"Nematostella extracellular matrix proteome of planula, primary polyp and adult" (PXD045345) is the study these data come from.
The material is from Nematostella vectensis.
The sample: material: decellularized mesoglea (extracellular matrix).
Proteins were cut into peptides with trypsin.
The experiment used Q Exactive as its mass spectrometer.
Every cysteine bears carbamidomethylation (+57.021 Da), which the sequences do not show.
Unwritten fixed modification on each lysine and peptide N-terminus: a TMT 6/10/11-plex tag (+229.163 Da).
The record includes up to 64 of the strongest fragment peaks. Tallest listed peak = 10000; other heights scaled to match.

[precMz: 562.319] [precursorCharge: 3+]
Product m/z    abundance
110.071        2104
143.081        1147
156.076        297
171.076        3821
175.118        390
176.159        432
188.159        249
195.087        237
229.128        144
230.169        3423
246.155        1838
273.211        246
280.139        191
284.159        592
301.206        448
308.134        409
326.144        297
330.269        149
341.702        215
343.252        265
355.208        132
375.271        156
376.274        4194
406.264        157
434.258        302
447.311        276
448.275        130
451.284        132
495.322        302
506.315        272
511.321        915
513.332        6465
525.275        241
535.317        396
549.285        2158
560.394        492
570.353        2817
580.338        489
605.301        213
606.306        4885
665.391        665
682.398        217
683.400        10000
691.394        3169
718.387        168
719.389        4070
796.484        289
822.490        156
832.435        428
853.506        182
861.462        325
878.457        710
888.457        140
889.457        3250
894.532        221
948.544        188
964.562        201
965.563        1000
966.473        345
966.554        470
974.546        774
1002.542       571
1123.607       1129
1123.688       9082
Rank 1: GFDGIP[Oxidation]GLP[Oxidation]GHK 0.90
Mods: oxidation on P6 and oxidation on P9
Elemental formula: C71[13C]8H123N17[15N]2O21
From protein: Laminin G domain-containing protein (NEMVEDRAFT_v1g205490, A7S1U8)
Location: 433-444
Neutral mass: 1683.935 Da
Order taken from the database: G1-F2
Labelled peaks: 683.40 y4, 513.33 y2, 606.31 b4, 376.27 y1, 719.39 b5, 171.08 internal P[Oxidation]G, 230.17 tag ion, 889.46 b7, 691.39 a5, 570.35 y3, 549.29 b3, 110.07 imm. H, 143.08 internal P[Oxidation]G-28, 974.55 a8, 665.39 y4-18, 284.16 internal GIP[Oxidation], 1002.54 b8, 966.55 y7, 832.44 b6, 308.13 internal P[Oxidation]GH, 861.46 a7, 495.32 y2-18, 434.26 b2, 796.48 y5, 195.09 internal GH, 853.51 y6, 406.26 a2